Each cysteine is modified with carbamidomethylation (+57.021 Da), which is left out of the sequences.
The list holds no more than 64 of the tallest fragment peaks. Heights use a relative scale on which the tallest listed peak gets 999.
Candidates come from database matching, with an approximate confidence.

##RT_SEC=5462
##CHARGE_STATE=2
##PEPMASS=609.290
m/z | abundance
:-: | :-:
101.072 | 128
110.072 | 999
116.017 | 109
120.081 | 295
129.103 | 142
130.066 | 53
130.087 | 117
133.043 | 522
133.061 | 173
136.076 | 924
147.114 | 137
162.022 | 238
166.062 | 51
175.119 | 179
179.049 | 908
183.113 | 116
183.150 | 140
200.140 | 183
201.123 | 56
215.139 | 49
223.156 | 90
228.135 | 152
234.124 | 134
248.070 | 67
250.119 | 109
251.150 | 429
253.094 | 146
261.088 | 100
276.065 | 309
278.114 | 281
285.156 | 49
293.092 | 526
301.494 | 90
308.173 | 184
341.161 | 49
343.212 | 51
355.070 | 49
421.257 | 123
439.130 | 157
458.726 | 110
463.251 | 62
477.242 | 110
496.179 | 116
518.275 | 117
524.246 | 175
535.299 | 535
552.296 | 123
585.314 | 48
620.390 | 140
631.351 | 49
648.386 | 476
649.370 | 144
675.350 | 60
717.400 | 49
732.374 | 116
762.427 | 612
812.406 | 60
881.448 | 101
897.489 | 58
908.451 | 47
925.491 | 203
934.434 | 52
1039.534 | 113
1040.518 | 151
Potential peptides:
1. LHGLNINYNC 99%
Matched intensity: 66%; Bonds covered: 8 of 9; Residues the ladder does not order: L1-H2
Identified fragments:
m/z 110.072: imm H
m/z 133.043: imm C(cam)
m/z 136.076: imm Y
m/z 179.049: y1
m/z 200.140: internal-LN-CO
m/z 223.156: a2
m/z 228.135: internal-LN
m/z 250.119: internal-NY-CO
m/z 251.150: b2
m/z 276.065: y2-NH3
m/z 278.114: internal-NY
m/z 285.156: internal-GLN
m/z 293.092: y2
m/z 308.173: b3
m/z 421.257: b4
m/z 439.130: y3-NH3
m/z 463.251: b8²⁺
m/z 518.275: b5-NH3
m/z 535.299: b5
m/z 620.390: a6
m/z 631.351: b6-NH3
m/z 648.386: b6
m/z 762.427: b7
m/z 925.491: b8
m/z 1039.534: b9

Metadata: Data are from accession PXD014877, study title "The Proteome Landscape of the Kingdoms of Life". Conditions of this sample: organism: Gallus gallus; fraction: high-pH fraction 7. Protease: trypsin. MS2 spectra: HCD, acquired on Q Exactive.